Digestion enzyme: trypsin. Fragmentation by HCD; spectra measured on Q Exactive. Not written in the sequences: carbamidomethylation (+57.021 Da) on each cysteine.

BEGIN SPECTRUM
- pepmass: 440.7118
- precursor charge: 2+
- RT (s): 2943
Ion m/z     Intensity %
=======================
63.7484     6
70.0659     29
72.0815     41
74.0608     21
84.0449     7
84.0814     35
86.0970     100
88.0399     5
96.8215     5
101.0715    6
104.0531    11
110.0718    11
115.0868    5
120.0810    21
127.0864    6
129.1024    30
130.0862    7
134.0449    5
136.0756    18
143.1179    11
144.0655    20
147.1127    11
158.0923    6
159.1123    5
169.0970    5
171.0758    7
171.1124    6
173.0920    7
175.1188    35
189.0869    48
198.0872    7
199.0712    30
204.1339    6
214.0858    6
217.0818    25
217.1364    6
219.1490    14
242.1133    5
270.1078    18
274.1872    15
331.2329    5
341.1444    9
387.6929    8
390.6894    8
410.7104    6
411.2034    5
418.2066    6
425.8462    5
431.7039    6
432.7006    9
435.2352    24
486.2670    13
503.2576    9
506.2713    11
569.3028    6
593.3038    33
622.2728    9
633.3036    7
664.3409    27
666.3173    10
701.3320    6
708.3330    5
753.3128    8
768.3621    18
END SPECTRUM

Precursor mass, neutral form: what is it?
A neutral mass of 879.409 Da follows from (m/z − 1.00728) × 2.

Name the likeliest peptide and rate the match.
1. DTASAPYR - confident

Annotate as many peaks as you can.
70.0659 immonium P
74.0608 immonium T
88.0399 a1+
136.0756 immonium Y
158.0923 y1-NH3+
175.1188 y1+
189.0869 a2+
199.0712 b2-H2O+
217.0818 b2+
270.1078 b3-H2O+
418.2066 y3-NH3+
431.7039 parent-H2O++
435.2352 y3+
506.2713 y4+
593.3038 y5+
664.3409 y6+

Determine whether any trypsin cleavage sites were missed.
The peptide contains none.